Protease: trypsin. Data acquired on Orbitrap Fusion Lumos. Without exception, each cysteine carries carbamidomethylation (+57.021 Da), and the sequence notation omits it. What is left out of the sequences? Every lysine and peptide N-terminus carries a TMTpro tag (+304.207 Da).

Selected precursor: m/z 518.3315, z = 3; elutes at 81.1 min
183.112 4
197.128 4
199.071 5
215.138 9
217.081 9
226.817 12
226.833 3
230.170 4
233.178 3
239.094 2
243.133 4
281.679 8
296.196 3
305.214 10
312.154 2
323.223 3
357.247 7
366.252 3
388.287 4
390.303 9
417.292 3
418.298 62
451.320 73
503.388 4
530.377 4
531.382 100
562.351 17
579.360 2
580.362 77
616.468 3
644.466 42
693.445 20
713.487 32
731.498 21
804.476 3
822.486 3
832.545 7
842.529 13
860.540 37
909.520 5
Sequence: IIISELEK (99%)
PTMs: only the fixed ones | Molecular formula: C59[13C]14H127N11[15N]4O20 | Calculated mass: 1551.9733 Da | Matched intensity: 90% | Bonds covered: 7 of 7 | Observed mass: 1551.973 Da | Residues whose order the peaks leave open: none
Peak annotations: b2 (531.382); y2 (580.362); y1 (451.320); b1 (418.298); b3 (644.466); b5 (860.540); b4-18 (713.487); b4 (731.498); y3 (693.445); y2-18 (562.351); b5-18 (842.529); intact tag (305.214); a1 (390.303); internal-SE (217.081); internal-EL-28 (215.138); y2-18^2 (281.679); a5 (832.545); internal-SE-18 (199.071); y5 (909.520); internal-EL (243.133); a2 (503.388); y4-18 (804.476); a3 (616.468); y4 (822.486)